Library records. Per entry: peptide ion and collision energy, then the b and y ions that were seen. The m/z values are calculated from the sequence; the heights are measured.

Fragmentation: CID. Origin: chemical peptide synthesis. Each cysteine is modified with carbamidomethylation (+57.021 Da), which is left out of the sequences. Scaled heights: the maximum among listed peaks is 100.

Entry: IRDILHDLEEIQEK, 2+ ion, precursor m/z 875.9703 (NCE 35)
270.192;1[b(2)] 276.155;3[y(2)] 385.219;12[b(3)] 404.214;8[y(3)] 432.240;6[b(7)++]
488.782;4[b(8)++] 498.303;8[b(4)] 517.298;21[y(4)] 553.304;8[b(9)++] 611.388;29[b(5)]
617.825;47[b(10)++] 627.322;4[y(10)++] 646.341;24[y(5)] 674.367;32[b(11)++] 683.864;3[y(11)++]
738.396;48[b(12)++] 741.378;11[y(12)++] 748.446;36[b(6)] 775.383;21[y(6)] 802.918;100[b(13)++]
819.428;10[y(13)++] 863.473;83[b(7)] 888.467;47[y(7)] 976.557;20[b(8)] 1003.494;22[y(8)]
1105.600;37[b(9)] 1140.553;18[y(9)] 1234.643;42[b(10)] 1253.637;6[y(10)] 1347.727;44[b(11)]
1366.721;9[y(11)] 1475.785;17[b(12)] 1481.748;8[y(12)] 1604.828;5[b(13)]

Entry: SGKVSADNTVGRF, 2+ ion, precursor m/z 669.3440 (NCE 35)
273.156;9[b(3)] 322.187;2[y(2)] 372.224;37[b(4)] 379.209;13[y(3)] 380.185;2[b(8)++]
459.256;6[b(5)] 478.277;7[y(4)] 508.754;2[b(11)++] 530.293;8[b(6)] 533.270;1[y(10)++]
579.325;6[y(5)] 586.805;41[b(12)++] 597.317;18[y(11)++] 625.828;12[y(12)++] 645.320;19[b(7)]
693.368;29[y(6)] 759.363;2[b(8)] 808.395;15[y(7)] 860.411;3[b(9)] 879.432;19[y(8)]
959.479;6[b(10)] 966.464;100[y(9)] 1016.501;2[b(11)] 1065.532;37[y(10)]

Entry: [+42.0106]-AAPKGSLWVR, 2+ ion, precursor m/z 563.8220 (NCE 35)
175.119;2[y(1)] 274.187;1[y(2)] 423.253;15[y(7)++] 460.267;4[y(3)] 471.780;100[y(8)++]
507.298;24[y(9)++] 554.293;3[b(6)] 573.351;3[y(4)] 660.383;6[y(5)] 717.404;55[y(6)]
845.499;10[y(7)] 942.552;13[y(8)]

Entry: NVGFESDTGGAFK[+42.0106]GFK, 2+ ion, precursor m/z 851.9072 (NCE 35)
271.140;7[b(3)] 294.181;5[y(2)] 351.203;35[y(3)] 418.208;13[b(4)] 521.308;37[y(4)]
547.251;19[b(5)] 634.283;10[b(6)] 643.307;5[y(12)++] 668.377;43[y(5)] 676.810;1[b(13)++]
705.320;3[b(14)++] 716.841;10[y(13)++] 739.414;18[y(6)] 745.352;57[y(14)++] 749.310;23[b(7)]
778.854;3[b(15)++] 794.886;15[y(15)++] 796.435;36[y(7)] 853.457;1[y(8)] 907.379;5[b(9)]
954.504;53[y(9)] 964.401;5[b(10)] 1035.438;14[b(11)] 1069.531;39[y(10)] 1156.563;100[y(11)]
1182.506;14[b(12)] 1285.606;68[y(12)] 1352.612;28[b(13)] 1409.633;4[b(14)] 1432.674;12[y(13)]
1489.696;48[y(14)] 1556.702;16[b(15)]

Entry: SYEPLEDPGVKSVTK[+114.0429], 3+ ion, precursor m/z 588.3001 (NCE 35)
251.103;20[b(2)] 362.203;1[y(2)] 380.145;14[b(3)] 465.274;36[y(8)++] 522.788;8[y(9)++]
643.851;2[y(11)++] 676.399;2[y(5)] 692.378;100[y(12)++] 719.325;2[b(6)] 756.899;48[y(13)++]
775.467;1[y(6)] 834.352;5[b(7)] 929.541;4[y(8)]

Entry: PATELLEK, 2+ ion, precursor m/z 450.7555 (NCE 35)
147.113;7[y(1)] 169.097;21[b(2)] 270.145;5[b(3)] 276.155;7[y(2)] 389.239;7[y(3)]
399.187;7[b(4)] 402.229;2[y(7)++] 502.324;14[y(4)] 512.271;7[b(5)] 625.356;9[b(6)]
631.366;12[y(5)] 732.414;100[y(6)] 754.398;9[b(7)] 803.451;41[y(7)]

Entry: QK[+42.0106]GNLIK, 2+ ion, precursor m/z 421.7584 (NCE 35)
147.113;40[y(1)] 260.197;29[y(2)] 299.171;12[b(2)] 357.729;2[y(6)++] 373.281;23[y(3)]
470.236;2[b(4)] 487.324;10[y(4)] 544.345;100[y(5)] 583.320;7[b(5)] 696.404;12[b(6)]
714.451;4[y(6)]

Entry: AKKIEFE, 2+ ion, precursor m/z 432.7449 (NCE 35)
148.060;31[y(1)] 200.139;21[b(2)] 285.684;2[b(5)++] 295.129;55[y(2)] 328.234;9[b(3)]
333.179;1[y(5)++] 359.218;35[b(6)++] 397.226;34[y(6)++] 424.171;57[y(3)] 441.318;15[b(4)]
537.255;7[y(4)] 570.361;37[b(5)] 665.350;100[y(5)] 717.429;47[b(6)] 793.445;3[y(6)]

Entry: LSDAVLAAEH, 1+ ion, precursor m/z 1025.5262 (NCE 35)
356.156;15[y(3)] 387.187;3[b(4)] 427.194;38[y(4)] 486.256;16[b(5)] 540.278;37[y(5)]
599.340;9[b(6)] 639.346;13[y(6)] 670.377;40[b(7)] 710.383;46[y(7)] 741.414;39[b(8)]
825.410;23[y(8)] 870.457;100[b(9)] 912.442;7[y(9)]

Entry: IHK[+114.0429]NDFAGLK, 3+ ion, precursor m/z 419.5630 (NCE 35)
130.602;2[y(2)++] 147.113;4[y(1)] 194.631;1[y(4)++] 247.148;4[b(3)++] 251.150;26[b(2)]
260.197;2[y(2)] 268.166;8[y(5)++] 304.169;8[b(4)++] 317.218;36[y(3)] 325.679;3[y(6)++]
361.683;41[b(5)++] 388.255;100[y(4)] 435.217;39[b(6)++] 470.735;12[b(7)++] 493.288;7[b(3)]
499.246;4[b(8)++] 503.769;33[y(8)++] 535.324;47[y(5)] 555.788;10[b(9)++] 572.299;82[y(9)++]
607.331;3[b(4)] 650.351;12[y(6)] 722.358;4[b(5)] 764.394;3[y(7)]

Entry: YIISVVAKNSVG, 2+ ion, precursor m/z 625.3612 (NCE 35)
262.140;2[y(3)] 277.155;12[b(2)] 288.161;3[y(6)++] 376.183;3[y(4)] 387.229;3[y(8)++]
390.239;5[b(3)] 430.745;3[y(9)++] 437.773;7[b(8)++] 477.271;5[b(4)] 487.287;10[y(10)++]
494.795;15[b(9)++] 504.278;20[y(5)] 538.311;77[b(10)++] 575.315;38[y(6)] 576.339;33[b(5)]
587.845;100[b(11)++] 674.383;48[y(7)] 675.408;28[b(6)] 746.445;15[b(7)] 773.452;12[y(8)]
860.484;13[y(9)] 874.540;13[b(8)] 973.568;17[y(10)] 988.583;12[b(9)] 1075.615;25[b(10)]
1086.652;2[y(11)]

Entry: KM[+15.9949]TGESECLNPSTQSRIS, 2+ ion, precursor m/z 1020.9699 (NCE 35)
590.326;2[y(5)] 691.373;2[y(6)] 778.405;1[y(7)] 779.324;2[b(7)] 875.458;21[y(8)]
911.907;3[b(16)++] 956.922;2[y(17)++] 968.449;6[b(17)++] 989.501;100[y(9)] 1052.439;2[b(9)]
1102.585;6[y(10)] 1166.482;6[b(10)] 1262.616;4[y(11)] 1263.534;2[b(11)] 1391.658;1[y(12)]
1478.690;4[y(13)] 1664.754;1[y(15)] 1765.802;2[y(16)]